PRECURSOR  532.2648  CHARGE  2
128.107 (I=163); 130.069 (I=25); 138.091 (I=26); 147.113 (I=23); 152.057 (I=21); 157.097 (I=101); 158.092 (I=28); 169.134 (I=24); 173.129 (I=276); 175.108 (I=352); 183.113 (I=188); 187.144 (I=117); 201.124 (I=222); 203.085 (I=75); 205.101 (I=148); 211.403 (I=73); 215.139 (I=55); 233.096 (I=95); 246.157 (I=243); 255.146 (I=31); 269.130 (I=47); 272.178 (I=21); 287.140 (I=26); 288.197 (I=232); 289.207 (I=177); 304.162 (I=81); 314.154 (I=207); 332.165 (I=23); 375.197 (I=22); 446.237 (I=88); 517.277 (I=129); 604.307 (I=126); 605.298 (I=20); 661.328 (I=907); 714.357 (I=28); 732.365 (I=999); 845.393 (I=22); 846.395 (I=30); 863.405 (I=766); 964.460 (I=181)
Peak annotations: y2+ = 246.157, y3+ = 375.197, y4+ = 446.237, y5+ = 517.277, y6+ = 604.307, y7+ = 661.328, y8+ = 732.365, y9+ = 863.405, y10+ = 964.460, b2+ = 201.124, b3+ = 332.165, y1-NH3+ = 158.092, y8-H2O+ = 714.357, y9-H2O+ = 845.393, b2-H2O+ = 183.113, b3-H2O+ = 314.154, a2+ = 173.129, int MA = 203.085, int TM-CO = 205.101, int TM = 233.096
Interpretation: VTMAGSAAEAR, probability 99%
Modifications: none
Elemental formula: C42H74N14O16S
Error: +2.1 ppm
Bond coverage: 9 of 10
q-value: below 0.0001

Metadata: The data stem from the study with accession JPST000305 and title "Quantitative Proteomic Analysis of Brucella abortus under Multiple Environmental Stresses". Species sampled: Brucella abortus. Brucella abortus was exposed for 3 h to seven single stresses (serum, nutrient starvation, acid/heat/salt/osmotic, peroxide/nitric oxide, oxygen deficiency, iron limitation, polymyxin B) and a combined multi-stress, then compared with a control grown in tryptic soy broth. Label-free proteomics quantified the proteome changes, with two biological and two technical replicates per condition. Cells were washed, sonicated in lysis buffer, then proteins were reduced, alkylated and trypsin-digested in solution. Nano-LC C18, 195 min gradient, Q Exactive HF, data-dependent top-15 HCD, label-free quantification with Proteome Discoverer/SEQUEST. The digestion used trypsin.